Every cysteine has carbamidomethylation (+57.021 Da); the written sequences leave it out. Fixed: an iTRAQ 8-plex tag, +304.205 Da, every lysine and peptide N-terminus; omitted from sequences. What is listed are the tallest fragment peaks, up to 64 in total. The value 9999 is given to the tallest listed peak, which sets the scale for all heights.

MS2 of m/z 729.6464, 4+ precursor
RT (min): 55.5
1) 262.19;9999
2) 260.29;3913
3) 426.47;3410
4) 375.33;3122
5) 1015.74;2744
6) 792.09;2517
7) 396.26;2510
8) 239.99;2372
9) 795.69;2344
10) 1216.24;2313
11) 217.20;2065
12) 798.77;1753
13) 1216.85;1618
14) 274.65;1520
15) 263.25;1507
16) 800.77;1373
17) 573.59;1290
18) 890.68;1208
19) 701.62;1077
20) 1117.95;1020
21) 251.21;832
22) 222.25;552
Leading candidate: NQVEDLLVTLEQSGADTPQVVLSR
Match confidence: strong, 90%
Mods: only the fixed ones | Molecular formula: C118[13C]7H211N34[15N]O44 | Calculated monoisotopic mass: 2914.5554 Da | Mass error: +0.4 ppm | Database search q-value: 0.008 | Protein: Nicastrin (Ncstn, Q8CGU6) | Location: 391-414 | Measured neutral mass: 2914.556 Da | Stretches of unproven order: N1-Q2, V3-D5, L6-T9, L10-T17, S23-R24
Peak labels: y2 (262.19); y3 (375.33); y7 (798.77); b2^2 (274.65); y15^2 (800.77); y5 (573.59); b5 (890.68); y6 (701.62)

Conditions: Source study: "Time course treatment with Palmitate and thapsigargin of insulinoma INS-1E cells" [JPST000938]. The sample was prepared from Rattus rattus. Sample conditions: material: INS-1E insulinoma cells; strain: INS-1E. The digesting enzyme was trypsin. The spectra come from LTQ Orbitrap Velos, and fragmentation was by CID. MS2 resolution: low (0.5 m/z tolerance).